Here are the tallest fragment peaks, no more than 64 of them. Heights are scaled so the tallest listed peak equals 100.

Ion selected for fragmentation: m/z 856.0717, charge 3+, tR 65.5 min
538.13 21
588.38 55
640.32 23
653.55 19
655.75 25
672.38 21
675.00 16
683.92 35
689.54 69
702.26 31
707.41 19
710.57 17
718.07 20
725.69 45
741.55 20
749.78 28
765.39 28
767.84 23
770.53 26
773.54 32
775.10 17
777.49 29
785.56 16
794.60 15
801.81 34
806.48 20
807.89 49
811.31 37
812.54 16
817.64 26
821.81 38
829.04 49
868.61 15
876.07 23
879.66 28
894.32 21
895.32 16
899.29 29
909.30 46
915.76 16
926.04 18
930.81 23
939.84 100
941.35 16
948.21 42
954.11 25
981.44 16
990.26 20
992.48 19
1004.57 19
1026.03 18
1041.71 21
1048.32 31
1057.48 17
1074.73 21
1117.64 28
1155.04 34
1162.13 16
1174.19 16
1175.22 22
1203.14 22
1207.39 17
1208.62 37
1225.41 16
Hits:
* AAVGDAERPPVEDAALDAETPGDGSR, very likely
Calculated monoisotopic mass: 2565.1943 Da | Precursor error: -0.4 ppm | Explained intensity: 27% | Bonds covered: 7 of 25 | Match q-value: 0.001 | Order not shown by the fragments: A1-A6, E7-R8, V11-A15, D17-E19, P21-R26
Fragment assignments: b19(2+) (939.84); y7 (689.54); y6 (588.38); b15(2+) (725.69); y16(2+) (801.81); y18(2+) (899.29); y11 (1117.64); b8 (770.53); y7-NH3 (672.38); y20(2+) (1041.71); b20(2+) (990.26); y10 (1004.57)

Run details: The biological material was derived from Haloferax volcanii. Nickel-chelating Sepharose affinity eluates dialyzed, trypsin digested, C18 desalted; nanoLC on 50 cm C18 column, Orbitrap Velos Pro, data-dependent CID or HCD MS/MS; Proteome Discoverer SEQUEST search. Recorded for this sample: material: cytoplasmic extract, nickel affinity eluate; extract: His6-tag co-affinity isolation, tryptic digest. enzyme=trypsin. Data were collected with CID fragmentation on LTQ Orbitrap Velos. Fragment masses are of low resolution, good to about 0.5 m/z.